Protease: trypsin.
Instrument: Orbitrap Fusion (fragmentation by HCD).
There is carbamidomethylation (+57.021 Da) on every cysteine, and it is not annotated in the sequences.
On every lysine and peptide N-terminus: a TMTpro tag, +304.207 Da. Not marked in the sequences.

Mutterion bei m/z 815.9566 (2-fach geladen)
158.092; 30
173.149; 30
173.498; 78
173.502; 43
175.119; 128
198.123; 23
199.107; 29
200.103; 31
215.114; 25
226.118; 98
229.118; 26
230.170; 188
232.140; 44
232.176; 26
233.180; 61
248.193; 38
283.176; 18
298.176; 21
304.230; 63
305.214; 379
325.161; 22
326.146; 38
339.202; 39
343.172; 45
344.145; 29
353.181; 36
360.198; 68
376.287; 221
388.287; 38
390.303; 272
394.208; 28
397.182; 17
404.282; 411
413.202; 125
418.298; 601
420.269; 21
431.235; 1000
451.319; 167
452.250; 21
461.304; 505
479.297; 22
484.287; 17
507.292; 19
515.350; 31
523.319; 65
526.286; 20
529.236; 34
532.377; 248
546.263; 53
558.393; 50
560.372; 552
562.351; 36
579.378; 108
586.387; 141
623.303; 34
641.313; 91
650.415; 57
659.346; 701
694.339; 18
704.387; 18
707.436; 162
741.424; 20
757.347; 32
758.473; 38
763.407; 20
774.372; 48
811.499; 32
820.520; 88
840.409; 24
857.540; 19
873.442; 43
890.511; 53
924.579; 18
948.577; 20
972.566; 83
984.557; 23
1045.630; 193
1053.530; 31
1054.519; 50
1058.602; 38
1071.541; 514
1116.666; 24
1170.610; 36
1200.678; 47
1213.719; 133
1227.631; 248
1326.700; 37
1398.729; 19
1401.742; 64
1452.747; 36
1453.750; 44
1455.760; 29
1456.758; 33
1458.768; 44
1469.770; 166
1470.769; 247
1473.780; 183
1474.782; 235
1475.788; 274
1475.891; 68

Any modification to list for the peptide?
No.

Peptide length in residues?
13 residues.

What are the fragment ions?
y1-NH3 158.09, y1 175.12, internal-PT 199.11, internal-AQ 200.10, y2-NH3 215.11, internal-DL 229.12, y2 232.14, internal-VPT 298.18, cleaved tag 305.21, y3-NH3 343.17, internal-DLD 344.15, y3 360.20, a1 376.29, b1 404.28, internal-PTVD 413.20, y4 431.24, b2 461.30, internal-PTVDL 526.29, y5-NH3 529.24, a3 532.38, y5 546.26, b3 560.37, internal-PTVDLD 641.31, y6 659.35, y7-NH3 757.35, b5 758.47, y7 774.37, b6 857.54, y8 873.44, b7 972.57, y10-H2O 1053.53, y10-NH3 1054.52, y10 1071.54, y11 1170.61, b9 1200.68, y12 1227.63

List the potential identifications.
VGVPTVDLDAQGR - firm, 99%

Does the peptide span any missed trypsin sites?
None.